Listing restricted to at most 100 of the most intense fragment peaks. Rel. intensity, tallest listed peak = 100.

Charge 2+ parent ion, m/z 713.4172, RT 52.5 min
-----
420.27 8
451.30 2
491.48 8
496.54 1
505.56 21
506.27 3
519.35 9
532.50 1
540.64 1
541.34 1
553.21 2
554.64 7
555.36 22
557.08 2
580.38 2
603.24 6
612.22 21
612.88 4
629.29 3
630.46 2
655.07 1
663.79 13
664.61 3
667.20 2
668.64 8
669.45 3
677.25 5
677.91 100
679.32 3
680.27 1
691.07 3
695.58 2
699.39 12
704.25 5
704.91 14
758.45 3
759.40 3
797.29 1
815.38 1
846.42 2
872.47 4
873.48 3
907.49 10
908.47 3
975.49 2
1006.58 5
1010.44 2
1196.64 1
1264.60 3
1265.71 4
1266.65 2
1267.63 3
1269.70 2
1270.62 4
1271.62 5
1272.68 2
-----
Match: (tmtpro)-DVPMVEK(tmtpro) [strong]
PTMs: a TMTpro tag on the N-terminus and a TMTpro tag on K7
Precursor error: +0.3 ppm
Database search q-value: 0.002
From protein: AP-3 complex subunit delta-1 (AP3D1, O14617)
Position in protein: 833-839
Neutral mass: 1424.820 Da
Order not shown by the fragments: P3-M4, V5-E6
Fragment matches:
420.27: b1
451.30: y1
491.48: a2
519.35: b2
679.32: y3
680.27: y3 isotope
907.49: y5
908.47: y5 isotope
975.49: b6
1006.58: y6

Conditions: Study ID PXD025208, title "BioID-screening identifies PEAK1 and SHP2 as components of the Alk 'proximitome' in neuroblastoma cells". Organism: Homo sapiens. Recorded for this sample: strain: neuroblastoma cell line expressing inducible ALK-BirA*; material: cells; extract: streptavidin pull-down of biotinylated proteins. Peptides were generated by digestion with trypsin. Note that the data were acquired on Orbitrap Fusion Lumos with CID fragmentation. MS2 resolution: low (0.5 m/z tolerance).